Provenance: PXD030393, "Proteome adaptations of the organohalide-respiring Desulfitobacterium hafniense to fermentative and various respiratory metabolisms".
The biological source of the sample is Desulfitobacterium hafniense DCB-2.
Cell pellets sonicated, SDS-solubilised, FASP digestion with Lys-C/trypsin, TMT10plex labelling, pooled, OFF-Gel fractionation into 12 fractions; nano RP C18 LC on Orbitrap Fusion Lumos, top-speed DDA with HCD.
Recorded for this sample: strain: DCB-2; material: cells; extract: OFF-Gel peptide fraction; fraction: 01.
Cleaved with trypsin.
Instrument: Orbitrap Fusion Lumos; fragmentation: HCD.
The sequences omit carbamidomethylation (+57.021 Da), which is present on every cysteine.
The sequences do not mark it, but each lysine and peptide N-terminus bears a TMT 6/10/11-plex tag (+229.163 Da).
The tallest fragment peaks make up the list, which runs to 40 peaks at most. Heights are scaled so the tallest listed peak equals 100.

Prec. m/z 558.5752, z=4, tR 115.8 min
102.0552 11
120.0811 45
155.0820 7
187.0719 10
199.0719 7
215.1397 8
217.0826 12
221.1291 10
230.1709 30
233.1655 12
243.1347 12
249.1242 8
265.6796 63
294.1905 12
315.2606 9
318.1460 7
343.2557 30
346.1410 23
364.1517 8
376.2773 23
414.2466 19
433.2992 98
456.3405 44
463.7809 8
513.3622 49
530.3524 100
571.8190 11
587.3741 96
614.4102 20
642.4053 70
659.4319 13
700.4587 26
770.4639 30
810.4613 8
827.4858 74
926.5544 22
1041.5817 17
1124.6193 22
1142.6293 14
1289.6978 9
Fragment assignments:
mz,ion
530.3524,y3
433.2992,y2
587.3741,y4
827.4858,b6
642.4053,b4
265.6796,y3^2+
513.3622,b3
120.0811,imm(F)
456.3405,b2
343.2557,b1
230.1709,cleaved tag
770.4639,b5
700.4587,y5
376.2773,y1
346.1410,internal DTF-H2O
926.5544,b7
1124.6193,b9-H2O
614.4102,a4
1041.5817,b8
1142.6293,b9
294.1905,y4^2+
243.1347,internal IE
217.0826,internal DT
102.0552,imm(E)
187.0719,internal GE
221.1291,internal TF-CO
315.2606,a1
1289.6978,b10
364.1517,internal DTF
249.1242,internal TF
810.4613,b6-NH3
215.1397,internal IE-CO
155.0820,internal GP
199.0719,internal DT-H2O
Ranked matches: {"LLGEQGVDTFIELGPGK": "almost certain, 99%"}
Modified residues: only the fixed ones | Chemical formula: C96[13C]8H169N21[15N]2O30 | Cleavages seen: 15 of 16 | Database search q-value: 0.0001 | Neutral mass: 2230.272 Da | Order not fixed by the main ion series: I11-E12